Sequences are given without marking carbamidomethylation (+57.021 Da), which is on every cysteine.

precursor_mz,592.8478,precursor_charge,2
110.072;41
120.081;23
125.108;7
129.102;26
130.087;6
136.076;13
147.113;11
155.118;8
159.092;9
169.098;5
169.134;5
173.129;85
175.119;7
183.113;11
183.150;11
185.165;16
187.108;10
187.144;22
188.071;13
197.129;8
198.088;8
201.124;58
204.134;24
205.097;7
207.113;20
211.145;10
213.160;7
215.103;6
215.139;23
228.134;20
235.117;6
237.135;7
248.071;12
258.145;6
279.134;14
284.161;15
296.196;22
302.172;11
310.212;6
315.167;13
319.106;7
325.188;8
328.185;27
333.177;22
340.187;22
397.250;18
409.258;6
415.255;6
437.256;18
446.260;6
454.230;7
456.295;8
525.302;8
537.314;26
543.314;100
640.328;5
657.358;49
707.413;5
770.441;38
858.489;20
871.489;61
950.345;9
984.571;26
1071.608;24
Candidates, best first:
1) LSLTLNPLEGK | very high
Mods: none; Elemental formula: C53H93N13O17; Theoretical neutral mass: 1183.6812 Da; Precursor error: -0.2 ppm; Explained intensity: 66%; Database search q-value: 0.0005; From protein: Ankyrin repeat, SAM and basic leucine zipper domain-containing protein 1 (Asz1, Q8VD46); Protein positions: 234-244; Protein's organism: Mus musculus; Neutral mass: 1183.681 Da; Peptide ends: one end was not made by the enzyme; Order taken from the database: none
Peak annotations:
y_1 147.113
y_2 204.134
y_3 333.177
y_4 446.260
y_5 543.314
y_6 657.358
y_7 770.441
y_8 871.489
y_9 984.571
y_10 1071.608
b_2 201.124
b_4 415.255
y_1-H2O 129.102
y_1-NH3 130.087
y_2-NH3 187.108
y_3-H2O 315.167
y_5-H2O 525.302
y_6-NH3 640.328
b_2-H2O 183.113
b_3-H2O 296.196
a_2 173.129
int. PL-CO 183.150
int. LT-CO 187.144
int. LT-H2O 197.129
int. PL 211.145
int. LT 215.139
int. LN 228.134
int. SLT-H2O 284.161
int. SLT 302.172
int. LNP 325.188
int. PLE 340.187
int. NPLE 454.230

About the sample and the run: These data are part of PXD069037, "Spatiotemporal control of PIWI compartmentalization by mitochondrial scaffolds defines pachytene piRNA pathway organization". organism=Mus musculus. Experimental condition: material: testis; genotype: wild type; time: adult; extract: immunoprecipitate. Digestion enzyme: trypsin. Source instrument: Q Exactive. Fragments with a clear isotope pattern were recalculated as singly charged ions.